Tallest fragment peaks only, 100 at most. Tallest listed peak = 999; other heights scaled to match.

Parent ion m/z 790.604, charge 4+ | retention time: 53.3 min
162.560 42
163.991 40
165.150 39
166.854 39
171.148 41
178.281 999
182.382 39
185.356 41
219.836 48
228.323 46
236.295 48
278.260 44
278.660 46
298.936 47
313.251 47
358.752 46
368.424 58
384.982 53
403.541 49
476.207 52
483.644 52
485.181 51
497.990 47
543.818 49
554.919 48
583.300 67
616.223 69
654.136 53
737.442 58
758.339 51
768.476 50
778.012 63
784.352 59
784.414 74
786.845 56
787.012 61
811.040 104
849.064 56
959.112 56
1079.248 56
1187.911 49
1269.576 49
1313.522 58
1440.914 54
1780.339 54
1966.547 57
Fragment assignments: 485.181 b4; 583.300 y5; 616.223 b5; 778.012 y20^3; 784.352 y13^2; 811.040 y21^3
Assignment: [-17.0265]-QMNQMIVHRGPDSDGYFHDEHVGFGFR 60%
Neutral mass: 3158.387 Da

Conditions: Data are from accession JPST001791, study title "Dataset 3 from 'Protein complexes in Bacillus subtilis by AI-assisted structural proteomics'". Sample species: Bacillus subtilis subsp. subtilis str. 168. Sample conditions: strain: 168; material: cells, soluble proteome; treatment: in-cell crosslinking with DSSO; extract: crosslinked peptides enriched by cation exchange and size exclusion chromatography. The protease here was trypsin. The mass spectrometer was Orbitrap Fusion Lumos.